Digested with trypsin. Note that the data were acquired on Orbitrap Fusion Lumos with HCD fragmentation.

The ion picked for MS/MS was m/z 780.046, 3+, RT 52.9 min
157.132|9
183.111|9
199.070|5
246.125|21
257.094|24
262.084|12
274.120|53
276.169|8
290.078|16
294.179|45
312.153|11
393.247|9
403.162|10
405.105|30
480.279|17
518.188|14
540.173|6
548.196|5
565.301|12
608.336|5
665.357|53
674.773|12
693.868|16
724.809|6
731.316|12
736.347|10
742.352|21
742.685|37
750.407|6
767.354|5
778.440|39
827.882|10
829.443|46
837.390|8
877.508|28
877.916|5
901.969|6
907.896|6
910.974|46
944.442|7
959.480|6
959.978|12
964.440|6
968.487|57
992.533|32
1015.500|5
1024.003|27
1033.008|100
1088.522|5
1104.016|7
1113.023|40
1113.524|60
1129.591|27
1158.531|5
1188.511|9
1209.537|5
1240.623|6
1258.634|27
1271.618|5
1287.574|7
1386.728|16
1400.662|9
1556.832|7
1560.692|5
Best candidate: LC(cam)EDYTGLKEHDVIGQSVFK
Certainty: confident, 99%
Molecular formula: C103H160N26O34S; Monoisotopic mass: 2337.1311 Da; Cleavages seen: 18 of 19; Observed mass: 2337.116 Da
Matched peaks:
- y2 +FK, 294.18
- y3 +V, 393.25
- y4 +S, 480.28
- y5 +Q, 608.34
- y6 +G, 665.36
- y7 +I, 778.44
- y8 +V, 877.51
- y9 +D, 992.53
- y10 +H, 1129.59
- y10++, 565.30
- y11 +E, 1258.63
- y12 +K, 1386.73
- y12++, 693.87
- y13++ +L, 750.41
- y14 +G, 1556.83
- y15++ +T, 829.44
- y16++ +Y, 910.97
- y17++ +D, 968.49
- y18++ +E, 1033.01
- y19++ +C(cam), 1113.02
- y19+++, 742.35
- b2 +LC(cam), 274.12
- b3 +E, 403.16
- b4 +D, 518.19
- b10, 1209.54
- b12++ +HD, 731.32
- b13 +V, 1560.69
- b14++ +I, 837.39
- y2-H2O, 276.17
- y11-H2O, 1240.62
- y16-H2O++, 901.97
- y17-H2O++, 959.48
- y17-NH3++, 959.98
- y18-H2O++, 1024.00
- y19-H2O++, 1104.02
- b17-H2O++, 964.44
- a2, 246.13
- int. C(cam)E-CO, 262.08
- int. C(cam)E, 290.08
- int. C(cam)ED, 405.11
- y19+++ M+1, 742.69
- y19++ M+1, 1113.52